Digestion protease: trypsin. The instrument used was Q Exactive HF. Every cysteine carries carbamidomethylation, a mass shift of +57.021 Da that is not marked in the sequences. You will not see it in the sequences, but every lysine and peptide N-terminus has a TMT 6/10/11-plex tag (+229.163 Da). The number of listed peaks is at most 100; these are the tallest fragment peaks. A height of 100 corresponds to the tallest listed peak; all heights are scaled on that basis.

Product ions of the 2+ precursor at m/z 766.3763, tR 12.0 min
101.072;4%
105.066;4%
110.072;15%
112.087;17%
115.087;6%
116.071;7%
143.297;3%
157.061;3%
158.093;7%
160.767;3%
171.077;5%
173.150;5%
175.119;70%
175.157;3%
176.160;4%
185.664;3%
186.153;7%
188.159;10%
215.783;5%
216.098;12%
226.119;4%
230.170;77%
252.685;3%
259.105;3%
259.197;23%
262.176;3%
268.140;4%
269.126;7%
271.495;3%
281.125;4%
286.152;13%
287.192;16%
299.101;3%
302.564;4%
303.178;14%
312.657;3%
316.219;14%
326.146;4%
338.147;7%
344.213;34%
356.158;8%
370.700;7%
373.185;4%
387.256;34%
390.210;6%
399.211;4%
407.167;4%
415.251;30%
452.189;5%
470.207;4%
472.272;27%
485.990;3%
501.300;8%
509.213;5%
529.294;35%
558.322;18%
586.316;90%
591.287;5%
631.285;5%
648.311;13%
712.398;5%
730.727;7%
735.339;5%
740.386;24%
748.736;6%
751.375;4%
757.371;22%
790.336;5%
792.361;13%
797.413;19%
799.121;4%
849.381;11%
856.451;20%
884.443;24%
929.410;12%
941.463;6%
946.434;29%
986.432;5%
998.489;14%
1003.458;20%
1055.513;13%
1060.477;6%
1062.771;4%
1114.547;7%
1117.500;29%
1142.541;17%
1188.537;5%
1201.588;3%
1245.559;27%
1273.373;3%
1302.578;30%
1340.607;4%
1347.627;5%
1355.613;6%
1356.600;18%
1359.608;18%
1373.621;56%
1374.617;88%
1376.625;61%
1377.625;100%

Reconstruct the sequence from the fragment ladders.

A neutral mass of 1530.738 Da follows from the precursor at m/z 766.3763 with charge 2+.

y series, read from the C-terminus, starting from water plus a proton (19.018):
y1 175.119: +156.101 = R
y2 303.178: +128.059 = Q
y3 390.210: +87.032 = S
y 591.287: +201.077 = maybe N + S; order not shown
y 648.311: +57.024 = G
y 735.339: +87.028 = S
y 792.361: +57.022 = G
y 849.381: +57.020 = G
y 946.434: +97.053 = P
y 1003.458: +57.024 = G
y 1060.477: +57.019 = G
y 1117.500: +57.023 = G
y 1188.537: +71.037 = A
y 1245.559: +57.022 = G
MH+ minus the last y ion: 286.19 = G with the terminal +229.16

With a proton (1.007) as the starting point, the b ladder from the N-terminus reads:
b1 287.192: +286.185 = G with the terminal +229.16
b2 344.213: +57.021 = G
b3 415.251: +71.038 = A
b4 472.272: +57.021 = G
b5 529.294: +57.022 = G
b6 586.316: +57.022 = G
b8 740.386: +154.070 = maybe G + P; order not shown
b9 797.413: +57.027 = G
b10 884.443: +87.030 = S
b11 941.463: +57.020 = G
b12 998.489: +57.026 = G
b13 1055.513: +57.024 = G
b14 1142.541: +87.028 = S
Beyond the last b ion, up to the whole peptide (MH+, less water): 371.19 = a gap, left open

The peptide assignment is GGAGGGPGGSGGGSSQR, for which the calculated mass is 1530.734 Da.

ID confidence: almost certain
Peaks accounted for:
m/z 101.072: Imm-Q
m/z 112.087: Imm-R-NH3
m/z 158.093: y1-NH3
m/z 175.119: y1
m/z 216.098: SQ internal
m/z 230.170: intact tag
m/z 259.105: GGSG internal
m/z 259.197: a1
m/z 269.126: GGGP internal
m/z 286.152: y2-NH3
m/z 287.192: b1
m/z 303.178: y2
m/z 316.219: a2
m/z 344.213: b2
m/z 356.158: PGGSG internal
m/z 373.185: y3-NH3
m/z 387.256: a3
m/z 390.210: y3
m/z 415.251: b3
m/z 472.272: b4
m/z 501.300: a5
m/z 529.294: b5
m/z 558.322: a6
m/z 586.316: b6
m/z 591.287: y6
m/z 631.285: y7-NH3
m/z 648.311: y7
m/z 712.398: a8
m/z 735.339: y8
m/z 740.386: b8
m/z 757.371: p-H2O 2+
m/z 792.361: y9
m/z 797.413: b9
m/z 849.381: y10
m/z 856.451: a10
m/z 884.443: b10
m/z 929.410: y11-NH3
m/z 941.463: b11
m/z 946.434: y11
m/z 986.432: y12-NH3
m/z 998.489: b12
m/z 1003.458: y12
m/z 1055.513: b13
m/z 1060.477: y13
m/z 1114.547: a14
m/z 1117.500: y14
m/z 1142.541: b14
m/z 1188.537: y15
m/z 1245.559: y16
m/z 1340.607: b16-NH3